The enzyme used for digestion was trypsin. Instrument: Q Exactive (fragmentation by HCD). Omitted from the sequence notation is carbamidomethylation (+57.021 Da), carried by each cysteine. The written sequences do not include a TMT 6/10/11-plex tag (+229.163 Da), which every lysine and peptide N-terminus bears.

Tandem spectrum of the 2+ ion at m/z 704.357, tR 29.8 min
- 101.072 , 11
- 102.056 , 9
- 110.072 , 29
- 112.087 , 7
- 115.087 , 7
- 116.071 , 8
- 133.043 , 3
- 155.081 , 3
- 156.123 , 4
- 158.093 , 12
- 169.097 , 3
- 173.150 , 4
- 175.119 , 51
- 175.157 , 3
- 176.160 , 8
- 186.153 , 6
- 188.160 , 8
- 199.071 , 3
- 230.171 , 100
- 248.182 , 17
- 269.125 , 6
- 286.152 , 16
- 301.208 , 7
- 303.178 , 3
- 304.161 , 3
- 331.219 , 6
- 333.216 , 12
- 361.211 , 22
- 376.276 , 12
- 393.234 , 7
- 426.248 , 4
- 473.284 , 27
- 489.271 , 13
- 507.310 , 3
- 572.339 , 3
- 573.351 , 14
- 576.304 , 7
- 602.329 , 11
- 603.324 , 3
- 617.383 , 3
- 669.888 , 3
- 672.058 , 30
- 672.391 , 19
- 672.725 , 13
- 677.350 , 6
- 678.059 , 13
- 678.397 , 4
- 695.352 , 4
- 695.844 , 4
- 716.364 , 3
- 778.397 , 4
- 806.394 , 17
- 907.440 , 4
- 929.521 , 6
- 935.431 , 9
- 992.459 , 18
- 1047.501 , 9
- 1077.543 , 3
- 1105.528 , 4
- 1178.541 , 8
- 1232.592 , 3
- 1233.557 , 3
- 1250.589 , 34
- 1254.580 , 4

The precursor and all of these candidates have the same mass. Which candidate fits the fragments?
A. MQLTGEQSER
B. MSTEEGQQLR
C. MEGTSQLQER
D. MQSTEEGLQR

D, MQSTEEGLQR.

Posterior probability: 99%
Annotated peaks:
* 101.072 = imm Q
* 102.056 = imm E
* 112.087 = imm R-NH3
* 158.093 = y(1)-NH3
* 175.119 = y(1)
* 230.171 = whole tag
* 286.152 = y(2)-NH3
* 303.178 = y(2)
* 333.216 = a(1)
* 361.211 = b(1)
* 473.284 = y(4)
* 489.271 = b(2)
* 576.304 = b(3)
* 602.329 = y(5)
* 677.350 = b(4)
* 695.352 = parent-H2O^2
* 695.844 = parent-NH3^2
* 778.397 = a(5)
* 806.394 = b(5)
* 907.440 = a(6)
* 935.431 = b(6)
* 992.459 = b(7)
* 1047.501 = y(9)